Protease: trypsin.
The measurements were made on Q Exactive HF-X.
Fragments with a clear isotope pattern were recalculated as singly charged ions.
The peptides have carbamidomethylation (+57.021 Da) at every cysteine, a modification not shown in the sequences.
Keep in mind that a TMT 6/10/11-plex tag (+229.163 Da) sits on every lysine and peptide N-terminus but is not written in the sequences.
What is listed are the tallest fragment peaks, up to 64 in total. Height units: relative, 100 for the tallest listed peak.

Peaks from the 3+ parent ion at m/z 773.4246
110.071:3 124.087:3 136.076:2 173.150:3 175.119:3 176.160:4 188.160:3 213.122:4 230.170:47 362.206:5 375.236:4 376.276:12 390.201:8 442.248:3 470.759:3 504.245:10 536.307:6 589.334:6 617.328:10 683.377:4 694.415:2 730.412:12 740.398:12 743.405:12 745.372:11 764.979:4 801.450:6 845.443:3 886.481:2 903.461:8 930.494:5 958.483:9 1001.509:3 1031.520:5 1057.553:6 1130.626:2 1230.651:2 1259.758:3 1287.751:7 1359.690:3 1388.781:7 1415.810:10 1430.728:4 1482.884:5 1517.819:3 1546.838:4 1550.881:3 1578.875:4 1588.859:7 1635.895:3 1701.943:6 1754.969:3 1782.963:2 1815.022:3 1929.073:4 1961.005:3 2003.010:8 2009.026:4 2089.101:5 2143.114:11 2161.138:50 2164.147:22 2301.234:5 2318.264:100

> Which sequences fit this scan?
1. CNLLAEKQYGFCK (prob. 99%)

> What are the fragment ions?
y1 +K 376.276 | y2 +C 536.307 | y3 +F 683.377 | y4 +G 740.398 | y5 +Y 903.461 | y6 +Q 1031.520 | y7 +K 1388.781 | y8 +E 1517.819 | y9 +A 1588.859 | y10 +L 1701.943 | y11 +L 1815.022 | y12 +N 1929.073 | b1 +C 390.201 | b2 +N 504.245 | b3 +L 617.328 | b4 +L 730.412 | b5 +A 801.450 | b6 +E 930.494 | b7 +K 1287.751 | b8 +Q 1415.810 | b9 +Y 1578.875 | b10 +G 1635.895 | b11 +F 1782.963 | a1 362.206 | a3 589.334 | a7 1259.758 | a9 1550.881 | a11 1754.969 | precursor 2318.264 | imm(Y) 136.076 | tag ion 230.170

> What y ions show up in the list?
y1, y2, y3, y4, y5, y6, y7, y8, y9, y10, y11 and y12.

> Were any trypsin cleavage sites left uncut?
It contains 1, located after K7.

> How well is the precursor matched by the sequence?
Expected m/z 773.4250; deviation -0.5 ppm.